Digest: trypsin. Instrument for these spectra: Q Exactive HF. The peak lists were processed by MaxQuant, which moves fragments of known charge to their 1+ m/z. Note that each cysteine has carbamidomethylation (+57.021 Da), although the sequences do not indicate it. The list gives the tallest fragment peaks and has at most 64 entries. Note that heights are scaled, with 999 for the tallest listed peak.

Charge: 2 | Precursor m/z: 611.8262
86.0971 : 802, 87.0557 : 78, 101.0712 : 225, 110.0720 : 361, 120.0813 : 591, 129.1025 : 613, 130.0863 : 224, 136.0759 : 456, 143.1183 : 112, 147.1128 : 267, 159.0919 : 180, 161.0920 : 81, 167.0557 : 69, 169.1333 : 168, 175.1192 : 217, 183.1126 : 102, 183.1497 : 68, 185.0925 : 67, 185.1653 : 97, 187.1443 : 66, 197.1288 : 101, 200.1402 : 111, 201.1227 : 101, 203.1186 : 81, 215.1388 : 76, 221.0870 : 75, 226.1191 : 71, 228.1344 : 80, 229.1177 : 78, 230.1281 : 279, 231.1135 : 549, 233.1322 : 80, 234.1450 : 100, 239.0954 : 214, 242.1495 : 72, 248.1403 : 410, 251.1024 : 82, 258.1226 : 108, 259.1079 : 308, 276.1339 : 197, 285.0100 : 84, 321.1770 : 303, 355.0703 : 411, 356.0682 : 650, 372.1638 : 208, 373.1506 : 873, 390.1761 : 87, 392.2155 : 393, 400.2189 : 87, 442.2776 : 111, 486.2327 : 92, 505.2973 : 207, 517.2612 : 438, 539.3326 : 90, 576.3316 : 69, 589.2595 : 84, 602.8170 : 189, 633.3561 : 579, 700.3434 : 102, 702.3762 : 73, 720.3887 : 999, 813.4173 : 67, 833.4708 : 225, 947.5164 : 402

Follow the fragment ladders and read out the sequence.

Converting the precursor at m/z 611.8262 (2+) to neutral mass gives 1221.638 Da.

The y series is read from the C-terminus and starts from water plus a proton (19.018):
y1 147.1128: +128.0950 = K
y2 234.1450: +87.0322 = S
y3 321.1770: +87.0320 = S
y4 392.2155: +71.0385 = A
y5 505.2973: +113.0818 = L/I
y6 576.3316: +71.0343 = A
y7 633.3561: +57.0245 = G
y8 720.3887: +87.0326 = S
y9 833.4708: +113.0821 = L/I
y10 947.5164: +114.0456 = N
MH+ minus the last y ion: 275.13 = a gap consistent with F + Q, or K + M(+15.99)

b series, read from the N-terminus, beginning at a proton (1.007):
b2 276.1339: +275.1266 = a gap consistent with F + Q, or K + M(+15.99)
b3 390.1761: +114.0422 = N

Reading, N- to C-terminus: <275.1266>NLSGALASSK (unresolved stretches are given as masses). L = Leu or Ile.

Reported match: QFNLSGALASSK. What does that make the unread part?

QF weighs 275.127, for the gap of 275.1266.
Total: 1221.635 Da calculated, 1221.638 Da from the precursor.

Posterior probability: 99%
Peak labels:
y1 +K	147.1128
y2 +S	234.1450
y3 +S	321.1770
y4 +A	392.2155
y5 +L	505.2973
y6 +A	576.3316
y7 +G	633.3561
y8 +S	720.3887
y9 +L	833.4708
y10 +N	947.5164
b2 +QF	276.1339
b3 +N	390.1761
y1-H2O	129.1025
y1-NH3	130.0863
y8-H2O	702.3762
b2-H2O	258.1226
b2-NH3	259.1079
b3-H2O	372.1638
b3-NH3	373.1506
b4-NH3	486.2327
b7-H2O	700.3434
b8-H2O	813.4173
a1	101.0712
a2	248.1403
p-H2O++	602.8170
int. LS-H2O	183.1126
int. NL-CO	200.1402
int. LS	201.1227
int. NL	228.1344
int. GAL	242.1495
Imm-L/I	86.0971
Imm-N	87.0557
Imm-F	120.0813